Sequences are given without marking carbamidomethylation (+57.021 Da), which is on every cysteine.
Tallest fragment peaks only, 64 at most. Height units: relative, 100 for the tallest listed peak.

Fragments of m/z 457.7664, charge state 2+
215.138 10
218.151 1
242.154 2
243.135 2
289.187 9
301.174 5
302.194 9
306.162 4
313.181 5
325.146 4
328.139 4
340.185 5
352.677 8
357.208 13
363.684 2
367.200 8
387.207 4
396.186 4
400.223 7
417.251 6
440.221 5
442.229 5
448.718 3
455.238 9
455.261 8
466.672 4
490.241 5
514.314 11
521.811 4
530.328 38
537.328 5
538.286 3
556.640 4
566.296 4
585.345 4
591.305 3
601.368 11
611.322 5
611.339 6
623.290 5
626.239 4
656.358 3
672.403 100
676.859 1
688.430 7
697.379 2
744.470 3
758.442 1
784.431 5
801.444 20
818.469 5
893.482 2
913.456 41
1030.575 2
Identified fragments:
y7: 672.403
y5: 530.328
y8: 801.444
y6: 601.368
a2: 215.138
y3: 289.187
b4-H2O: 367.200
y4-NH3: 400.223
y4: 417.251
y8-NH3: 784.431
b7: 697.379
b2: 243.135
y2: 218.151
Rank 1: LEAALQAAK
Confidence: firm
Close rivals: n/a
PTMs: none
Molecular formula: C40H71N11O13
Theoretical neutral mass: 913.5233 Da
Backbone bonds with an ion: 7 of 8
Precursor neutral mass: 913.518 Da
Peptide ends: one end was not made by the enzyme
Stretches of unproven order: A8-K9

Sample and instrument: The sample is from Homo sapiens. Cleaved with trypsin. The measurements were made on Q Exactive. Fragment peaks have been charge-reduced to 1+ wherever their charge could be determined.